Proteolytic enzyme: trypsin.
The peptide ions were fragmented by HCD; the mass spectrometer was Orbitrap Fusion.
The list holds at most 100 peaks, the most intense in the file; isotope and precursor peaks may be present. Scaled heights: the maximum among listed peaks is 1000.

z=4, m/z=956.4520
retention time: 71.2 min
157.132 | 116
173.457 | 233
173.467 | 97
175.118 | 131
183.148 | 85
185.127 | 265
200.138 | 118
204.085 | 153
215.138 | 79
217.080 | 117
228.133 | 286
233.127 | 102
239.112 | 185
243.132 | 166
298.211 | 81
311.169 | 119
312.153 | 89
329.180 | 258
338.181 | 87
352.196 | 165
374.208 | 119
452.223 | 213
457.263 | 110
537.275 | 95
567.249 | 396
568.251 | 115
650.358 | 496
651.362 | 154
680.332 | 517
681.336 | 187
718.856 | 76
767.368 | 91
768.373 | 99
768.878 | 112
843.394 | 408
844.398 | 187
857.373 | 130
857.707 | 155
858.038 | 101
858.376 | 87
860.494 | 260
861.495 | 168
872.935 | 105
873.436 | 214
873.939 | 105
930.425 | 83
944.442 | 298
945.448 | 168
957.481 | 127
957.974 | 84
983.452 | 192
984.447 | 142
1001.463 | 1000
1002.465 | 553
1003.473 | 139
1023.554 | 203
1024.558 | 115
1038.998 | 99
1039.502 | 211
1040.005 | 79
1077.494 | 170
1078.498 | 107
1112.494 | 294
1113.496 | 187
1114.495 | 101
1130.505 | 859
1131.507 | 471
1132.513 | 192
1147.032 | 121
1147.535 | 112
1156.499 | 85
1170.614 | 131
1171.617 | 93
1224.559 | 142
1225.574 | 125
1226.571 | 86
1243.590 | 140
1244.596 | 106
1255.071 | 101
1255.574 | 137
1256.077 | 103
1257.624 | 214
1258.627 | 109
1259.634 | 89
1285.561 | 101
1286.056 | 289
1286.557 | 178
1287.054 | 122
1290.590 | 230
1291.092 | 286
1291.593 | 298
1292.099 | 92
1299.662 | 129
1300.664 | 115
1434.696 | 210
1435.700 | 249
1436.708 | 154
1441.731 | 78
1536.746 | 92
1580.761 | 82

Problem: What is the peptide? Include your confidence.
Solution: THLANLPIYFEYQDKNETDTDAIEGTYLDNYR
Probability correct: 99%

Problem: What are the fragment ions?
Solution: 1001.463 y8 | 1130.505 y9 | 1002.465 y8 iso1 | 680.332 y5 | 650.358 b6 | 1131.507 y9 iso1 | 843.394 y6 | 567.249 y4 | 1291.593 b22++ iso2 | 944.442 y7 | 1112.494 y9-H2O | 228.133 int. NL | 1291.092 b22++ iso1 | 185.127 int. LA | 860.494 b8 | 1290.590 b22++ | 452.223 y3 | 1039.502 b17++ iso1 | 1023.554 b9 | 1132.513 y9 iso2 | 983.452 y8-H2O | 1113.496 y9-H2O iso1 | 681.336 y5 iso1 | 844.398 y6 iso1 | 239.112 b2 | 945.448 y7 iso1 | 861.495 b8 iso1 | 243.132 int. IE | 352.196 b3 | 651.362 b6 iso1 | 984.447 y8-H2O iso1 | 1243.590 y10 | 1003.473 y8 iso2 | 1255.574 b21++ iso1 | 1170.614 b10 | 175.118 y1 | 1299.662 b11 | 1147.032 b19++ | 374.208 b7++ | 200.138 int. NL-CO | 217.080 int. TD | 157.132 int. LA-CO | 1024.558 b9 iso1 | 1300.664 b11 iso1 | 568.251 y4 iso1 | 1147.535 b19++ iso1 | 1244.596 y10 iso1 | 1256.077 b21++ iso2 | 1255.071 b21++ | 1114.495 y9-H2O iso2 | 1038.998 b17++ | 537.275 b5 | 1171.617 b10 iso1 | 1292.099 b22++ iso3 | 338.181 y2 | 215.138 int. IE-CO | 1040.005 b17++ iso2